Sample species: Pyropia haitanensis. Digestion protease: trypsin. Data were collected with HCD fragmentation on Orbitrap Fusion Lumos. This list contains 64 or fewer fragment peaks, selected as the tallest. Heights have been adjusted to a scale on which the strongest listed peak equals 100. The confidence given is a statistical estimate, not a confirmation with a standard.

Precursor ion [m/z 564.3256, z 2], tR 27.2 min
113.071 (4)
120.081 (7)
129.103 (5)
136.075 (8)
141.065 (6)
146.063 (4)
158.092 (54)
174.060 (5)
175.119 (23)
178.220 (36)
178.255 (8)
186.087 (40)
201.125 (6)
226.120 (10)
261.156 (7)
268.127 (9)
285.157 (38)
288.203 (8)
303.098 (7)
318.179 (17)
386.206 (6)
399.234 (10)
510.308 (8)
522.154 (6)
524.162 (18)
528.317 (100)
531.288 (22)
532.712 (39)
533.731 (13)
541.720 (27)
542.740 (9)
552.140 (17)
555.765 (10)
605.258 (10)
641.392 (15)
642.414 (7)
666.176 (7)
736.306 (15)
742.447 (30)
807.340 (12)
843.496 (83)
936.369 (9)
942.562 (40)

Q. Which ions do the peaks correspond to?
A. 129.103 = y(1)-H2O, 158.092 = a(2), 186.087 = b(2), 201.125 = internal VT, 261.156 = y(3), 268.127 = b(3)-NH3, 285.157 = b(3), 318.179 = y(4), 386.206 = b(4), 528.317 = y(6), 641.392 = y(7), 742.447 = y(8), 843.496 = y(9), 942.562 = y(10)

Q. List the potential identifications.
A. NAVTTLPLGGGK (99%)

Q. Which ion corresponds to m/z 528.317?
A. The peak at m/z 528.317 belongs to y(6), i.e. the last 6 residues (PLGGGK), charge 1+.